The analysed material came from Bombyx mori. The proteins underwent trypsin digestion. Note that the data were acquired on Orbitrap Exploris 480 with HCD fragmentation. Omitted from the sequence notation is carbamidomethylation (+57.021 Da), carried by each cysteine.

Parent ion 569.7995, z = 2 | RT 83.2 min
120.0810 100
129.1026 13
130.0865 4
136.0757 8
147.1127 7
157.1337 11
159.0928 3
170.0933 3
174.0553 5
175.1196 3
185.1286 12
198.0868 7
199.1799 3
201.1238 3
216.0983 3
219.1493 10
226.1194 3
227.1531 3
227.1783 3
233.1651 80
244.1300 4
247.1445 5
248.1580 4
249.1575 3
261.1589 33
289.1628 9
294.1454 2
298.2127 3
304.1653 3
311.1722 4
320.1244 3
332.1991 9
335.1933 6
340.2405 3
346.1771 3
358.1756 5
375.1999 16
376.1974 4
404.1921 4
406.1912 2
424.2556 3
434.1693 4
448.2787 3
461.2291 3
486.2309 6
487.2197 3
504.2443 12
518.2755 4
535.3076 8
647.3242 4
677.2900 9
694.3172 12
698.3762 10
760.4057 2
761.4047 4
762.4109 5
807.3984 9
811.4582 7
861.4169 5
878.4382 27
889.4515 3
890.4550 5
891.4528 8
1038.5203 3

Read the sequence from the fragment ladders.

The precursor ion at m/z 569.7995 carries charge 2+, so its neutral mass is 1137.584 Da.

y series from the C-terminal end, starting value H2O + H+ (19.018):
y1 147.1127: +128.0949 = K
y3 375.1999: +228.0872 = a gap, perhaps M + P, or N + N
y4 504.2443: +129.0444 = E
y5 694.3172: +190.0729 = W(+3.99)
y6 807.3984: +113.0812 = L/I
End of the y ladder to MH+: 331.19 = an unresolved gap

b ions in order from the N-terminus, measured from a proton (1.007):
b2 261.1589: +260.1516 = a gap, perhaps F + L/I
b3 332.1991: +71.0402 = A
b? 878.4382: +546.2391 = an unresolved gap
Delta mass, final b ion to full peptide (MH+ minus water): 242.14 = a gap, perhaps E + L/I, or K + N

Joining the ladders at b 878.4382 and y 375.1999: 114.04 = N
Joining the ladders at b 878.4382 and y 147.1127: 114.05 = N

What the steps support is {260.1516}ALW(kyn)ENNK; they leave the rest open. L stands for leucine or isoleucine, which have the same mass.

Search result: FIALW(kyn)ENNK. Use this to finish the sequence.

FI weighs 260.152, for the gap of 260.1516.
Its calculated mass is 1137.582 Da, and the precursor gives 1137.584.

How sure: 90%
Marked peaks: 120.0810 is imm. F; 129.1026 is y(1)-18; 130.0865 is y(1)-17; 147.1127 is y(1); 157.1337 is internal IA-28; 159.0928 is imm. W; 185.1286 is internal IA; 233.1651 is a(2); 244.1300 is y(2)-17; 261.1589 is b(2); 298.2127 is internal IAL; 304.1653 is internal LW(kyn); 320.1244 is internal W(kyn)E; 332.1991 is b(3); 358.1756 is y(3)-17; 375.1999 is y(3); 434.1693 is internal W(kyn)EN; 486.2309 is y(4)-18; 487.2197 is y(4)-17; 504.2443 is y(4); 677.2900 is y(5)-17; 694.3172 is y(5); 807.3984 is y(6); 861.4169 is b(7)-17; 878.4382 is b(7)